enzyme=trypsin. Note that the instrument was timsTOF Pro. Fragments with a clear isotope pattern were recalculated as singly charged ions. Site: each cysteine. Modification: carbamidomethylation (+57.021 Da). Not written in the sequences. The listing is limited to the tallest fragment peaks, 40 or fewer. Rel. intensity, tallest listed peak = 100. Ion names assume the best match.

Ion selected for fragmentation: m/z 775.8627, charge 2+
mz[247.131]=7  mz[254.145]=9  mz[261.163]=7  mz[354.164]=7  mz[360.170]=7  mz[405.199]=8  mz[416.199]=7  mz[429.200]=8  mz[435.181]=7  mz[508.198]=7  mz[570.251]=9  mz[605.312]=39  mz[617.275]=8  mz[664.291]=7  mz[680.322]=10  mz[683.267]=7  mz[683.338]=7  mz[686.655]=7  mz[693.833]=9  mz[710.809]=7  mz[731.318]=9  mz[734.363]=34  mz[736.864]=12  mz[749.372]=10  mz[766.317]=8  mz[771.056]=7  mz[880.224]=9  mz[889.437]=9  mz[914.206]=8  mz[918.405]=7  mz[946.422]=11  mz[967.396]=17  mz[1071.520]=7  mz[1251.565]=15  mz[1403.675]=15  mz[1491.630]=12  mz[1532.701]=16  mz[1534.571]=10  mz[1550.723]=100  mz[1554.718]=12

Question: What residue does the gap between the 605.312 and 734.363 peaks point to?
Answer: Gap: 129.051 | Match: glutamate (E) | Residue mass: 129.043

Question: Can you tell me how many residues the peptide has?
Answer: Residues: 13.

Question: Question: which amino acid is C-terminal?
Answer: It is glutamate (E).

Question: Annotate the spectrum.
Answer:
405.20	y3 +KEE
605.31	y5 +SL
734.36	y6 +E
1251.57	y10
429.20	b4
946.42	b8
1403.68	b12
693.83	b12-NH3++
1550.72	p

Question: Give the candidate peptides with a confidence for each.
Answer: ADLEM(ox)QIESLKEE
Est. probability: 99%

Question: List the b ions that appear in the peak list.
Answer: b4, b8 and b12.